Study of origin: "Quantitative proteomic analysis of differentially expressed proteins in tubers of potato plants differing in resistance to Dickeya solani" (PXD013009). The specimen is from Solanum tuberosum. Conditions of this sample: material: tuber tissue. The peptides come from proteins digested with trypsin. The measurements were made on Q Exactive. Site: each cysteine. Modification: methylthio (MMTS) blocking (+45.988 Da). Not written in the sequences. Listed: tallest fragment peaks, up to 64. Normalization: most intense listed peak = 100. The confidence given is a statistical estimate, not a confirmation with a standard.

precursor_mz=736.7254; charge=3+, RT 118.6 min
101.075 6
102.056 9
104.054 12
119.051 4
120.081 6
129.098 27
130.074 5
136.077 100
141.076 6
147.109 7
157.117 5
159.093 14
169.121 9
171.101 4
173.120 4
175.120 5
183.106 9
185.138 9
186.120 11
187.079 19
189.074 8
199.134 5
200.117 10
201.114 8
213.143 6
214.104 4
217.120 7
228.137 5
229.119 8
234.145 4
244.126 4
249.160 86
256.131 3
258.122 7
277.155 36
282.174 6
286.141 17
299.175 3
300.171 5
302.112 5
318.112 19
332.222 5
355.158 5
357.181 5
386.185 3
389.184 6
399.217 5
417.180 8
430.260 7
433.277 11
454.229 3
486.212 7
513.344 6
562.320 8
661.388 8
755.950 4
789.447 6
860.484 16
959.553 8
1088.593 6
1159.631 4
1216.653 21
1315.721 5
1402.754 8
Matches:
1. YLMGEVLSVGAEVAQVETGKK (very strong, 99%)
Mods: none; Molecular formula: C97H162N24O32S; Precursor error: +1.6 ppm; Matched intensity: 57%; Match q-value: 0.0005; Protein's organism: Solanum tuberosum; Measured neutral mass: 2207.154 Da; Residues the ladder does not order: Y1-L2, M3-L7, T18-K21
Ion assignments:
immonium Y: 136.077
a2: 249.160
b2: 277.155
y12: 1216.653
MGE internal: 318.112
GEV internal: 286.141
y8: 860.484
immonium M: 104.054
y4: 433.277
immonium E: 102.056
y5: 562.320
y6: 661.388
MGEV internal: 417.180
y9: 959.553
y14: 1402.754
EV internal: 229.119
y10: 1088.593
y7: 789.447
y13: 1315.721
y11: 1159.631